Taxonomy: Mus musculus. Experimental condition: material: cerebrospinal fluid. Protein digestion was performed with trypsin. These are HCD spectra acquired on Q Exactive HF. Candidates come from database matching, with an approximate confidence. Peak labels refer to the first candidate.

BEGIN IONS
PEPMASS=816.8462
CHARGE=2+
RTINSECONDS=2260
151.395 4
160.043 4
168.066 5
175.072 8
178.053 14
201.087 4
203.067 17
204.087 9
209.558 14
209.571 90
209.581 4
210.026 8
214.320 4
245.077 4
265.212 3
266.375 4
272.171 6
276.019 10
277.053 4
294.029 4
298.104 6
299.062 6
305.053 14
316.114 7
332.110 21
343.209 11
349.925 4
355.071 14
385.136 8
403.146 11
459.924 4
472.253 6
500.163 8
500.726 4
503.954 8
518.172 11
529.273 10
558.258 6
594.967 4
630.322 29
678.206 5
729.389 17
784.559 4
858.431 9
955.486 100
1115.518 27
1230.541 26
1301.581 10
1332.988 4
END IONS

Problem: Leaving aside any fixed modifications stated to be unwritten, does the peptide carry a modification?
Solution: Yes, report carbamidomethylation on C6.

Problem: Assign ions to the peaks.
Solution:
- 955.486: y9
- 630.322: y6
- 1115.518: y10
- 1230.541: y11
- 332.110: b3
- 729.389: y7
- 203.067: b2
- 343.209: y3
- 403.146: b4
- 518.172: b5
- 529.273: y5
- 1301.581: y12
- 858.431: y8
- 500.163: b5-H2O
- 175.072: a2
- 385.136: b4-H2O
- 316.114: internal DEA
- 298.104: internal DEA-H2O
- 558.258: y10²⁺
- 272.171: y2
- 472.253: y4
- 678.206: b6
- 245.077: internal DE
- 201.087: internal EA

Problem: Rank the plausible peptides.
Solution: SDEADC[Carbamidomethyl]PEVTGEARP
Certainty: very high, 99%

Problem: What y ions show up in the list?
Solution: y2, y3, y4, y5, y6, y7, y8, y9, y10, y11 and y12.

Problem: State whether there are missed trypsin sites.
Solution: No, none.

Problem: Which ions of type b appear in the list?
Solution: b2, b3, b4, b5 and b6.